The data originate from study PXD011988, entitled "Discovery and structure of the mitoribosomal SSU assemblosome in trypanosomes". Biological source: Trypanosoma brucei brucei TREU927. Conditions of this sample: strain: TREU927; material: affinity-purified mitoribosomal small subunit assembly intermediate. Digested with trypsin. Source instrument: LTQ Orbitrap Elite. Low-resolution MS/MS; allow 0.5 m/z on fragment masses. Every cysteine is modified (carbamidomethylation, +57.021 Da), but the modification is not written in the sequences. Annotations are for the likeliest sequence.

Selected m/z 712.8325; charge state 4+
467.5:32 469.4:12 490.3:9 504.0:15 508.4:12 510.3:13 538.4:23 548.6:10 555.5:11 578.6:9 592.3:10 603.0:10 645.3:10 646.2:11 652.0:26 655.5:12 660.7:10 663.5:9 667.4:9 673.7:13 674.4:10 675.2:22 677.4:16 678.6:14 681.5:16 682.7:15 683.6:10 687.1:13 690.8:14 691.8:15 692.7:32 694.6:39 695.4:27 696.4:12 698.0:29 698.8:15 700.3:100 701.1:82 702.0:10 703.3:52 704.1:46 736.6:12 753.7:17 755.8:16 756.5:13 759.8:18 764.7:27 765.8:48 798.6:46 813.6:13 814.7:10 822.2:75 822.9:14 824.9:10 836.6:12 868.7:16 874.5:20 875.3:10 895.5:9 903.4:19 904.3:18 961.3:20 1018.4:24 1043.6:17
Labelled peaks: y(5) at 700.3, y(13)^2 at 822.2, y(14)^2 +Y at 903.4, y(15)^2 +D at 961.3, y(20)^3 at 798.6, b(10) at 1043.6
Rank 1: LN(deam)NLVSTANDYDQPFCASHLHFQR
Confidence in the match: 0.20
Competing matches: LNN(deam)LVSTANDYDQPFCASHLHFQR (confidence 0.15); LNNLVSTAN(deam)DYDQPFCASHLHFQR (confidence 0.10); LNNLVSTANDYDQ(deam)PFCASHLHFQR (confidence 0.05)
Positional isomers that this scan does not fully resolve.